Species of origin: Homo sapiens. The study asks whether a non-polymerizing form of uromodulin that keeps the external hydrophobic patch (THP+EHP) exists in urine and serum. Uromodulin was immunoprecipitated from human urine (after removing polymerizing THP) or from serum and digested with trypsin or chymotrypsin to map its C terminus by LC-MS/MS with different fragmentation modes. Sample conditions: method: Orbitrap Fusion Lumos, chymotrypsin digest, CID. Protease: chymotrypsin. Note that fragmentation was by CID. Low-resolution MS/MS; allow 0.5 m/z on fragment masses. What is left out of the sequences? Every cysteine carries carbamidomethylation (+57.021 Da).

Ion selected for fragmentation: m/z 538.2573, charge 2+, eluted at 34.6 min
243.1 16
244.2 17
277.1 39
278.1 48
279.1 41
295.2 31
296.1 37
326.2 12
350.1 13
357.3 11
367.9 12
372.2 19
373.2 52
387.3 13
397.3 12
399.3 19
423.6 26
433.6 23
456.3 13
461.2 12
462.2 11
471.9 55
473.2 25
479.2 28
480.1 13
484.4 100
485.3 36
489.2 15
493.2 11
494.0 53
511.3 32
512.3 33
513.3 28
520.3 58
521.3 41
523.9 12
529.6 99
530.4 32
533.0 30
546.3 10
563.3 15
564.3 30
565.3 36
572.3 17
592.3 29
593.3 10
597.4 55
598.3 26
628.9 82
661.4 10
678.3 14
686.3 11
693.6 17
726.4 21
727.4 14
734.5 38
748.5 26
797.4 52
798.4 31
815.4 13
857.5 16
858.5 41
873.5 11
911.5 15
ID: YDAEISQIH
Confidence in the match: 0.99
Modified residues: none | Monoisotopic mass: 1074.4982 Da | Intensity explained: 30% | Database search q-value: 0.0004 | Taxon: Homo sapiens | Termini: one end was not made by the enzyme | Order not fixed by the main ion series: Y1-D2, Q7-H9
Peak identities:
y4 484.4
precursor-H2O++ 529.6
y5 597.4
y7 797.4
y4 isotope 485.3
y7 isotope 798.4
b5 592.3
b4 479.2
y5 isotope 598.3
y6 726.4
y7++ 399.3
b3 350.1
b4-H2O 461.2
y3 397.3
b6-H2O 661.4
b5 isotope 593.3